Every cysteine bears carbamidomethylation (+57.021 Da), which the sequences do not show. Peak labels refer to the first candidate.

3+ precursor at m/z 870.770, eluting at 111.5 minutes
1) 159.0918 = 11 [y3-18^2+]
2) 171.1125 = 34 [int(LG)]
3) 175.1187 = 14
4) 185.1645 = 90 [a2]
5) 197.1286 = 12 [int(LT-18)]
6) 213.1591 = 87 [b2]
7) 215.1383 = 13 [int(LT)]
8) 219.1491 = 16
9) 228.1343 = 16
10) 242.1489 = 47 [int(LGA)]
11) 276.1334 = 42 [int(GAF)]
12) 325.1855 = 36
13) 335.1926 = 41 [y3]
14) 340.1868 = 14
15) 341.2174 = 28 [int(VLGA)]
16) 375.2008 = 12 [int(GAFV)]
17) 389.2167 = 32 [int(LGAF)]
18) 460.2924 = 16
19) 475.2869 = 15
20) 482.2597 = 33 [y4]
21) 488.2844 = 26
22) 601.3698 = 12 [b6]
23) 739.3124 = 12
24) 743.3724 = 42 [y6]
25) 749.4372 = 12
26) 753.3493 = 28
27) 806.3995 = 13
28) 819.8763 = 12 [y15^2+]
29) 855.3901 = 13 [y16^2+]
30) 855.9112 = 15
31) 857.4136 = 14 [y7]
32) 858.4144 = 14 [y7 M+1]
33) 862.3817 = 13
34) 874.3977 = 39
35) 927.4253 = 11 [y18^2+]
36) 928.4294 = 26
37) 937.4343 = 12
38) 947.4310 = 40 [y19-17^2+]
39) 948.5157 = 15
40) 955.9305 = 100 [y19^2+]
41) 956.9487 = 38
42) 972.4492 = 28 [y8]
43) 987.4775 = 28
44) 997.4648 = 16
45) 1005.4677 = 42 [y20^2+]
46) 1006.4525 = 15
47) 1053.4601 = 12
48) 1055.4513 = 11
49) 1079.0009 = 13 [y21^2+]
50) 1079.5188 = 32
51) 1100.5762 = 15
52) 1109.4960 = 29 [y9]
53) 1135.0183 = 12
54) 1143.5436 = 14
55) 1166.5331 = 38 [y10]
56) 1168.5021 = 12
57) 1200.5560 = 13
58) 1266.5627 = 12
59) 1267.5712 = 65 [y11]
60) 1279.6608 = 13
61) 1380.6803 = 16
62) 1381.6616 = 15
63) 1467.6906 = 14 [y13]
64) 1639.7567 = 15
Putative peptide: LVLGAFVGGSAGNSLTGHN[Deamidated]NNFFSTK
Confidence in the match: 85%
Lower-ranked matches: LVLGAFVGGSAGNSLTGHNN[Deamidated]NFFSTK - 10%
Modifications: deamidation on N19
Elemental formula: C116H176N32O37
Theoretical neutral mass: 2609.2874 Da
Intensity explained: 61%
Taxon: Homo sapiens

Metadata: The sample was sourced from Homo sapiens. The sample: material: monocyte culture supernatant (secretome); method: SDS-PAGE in-gel digest, nanoLC-MS/MS Q Exactive HCD, label-free. Digestion was done with trypsin. Precursors were fragmented using HCD.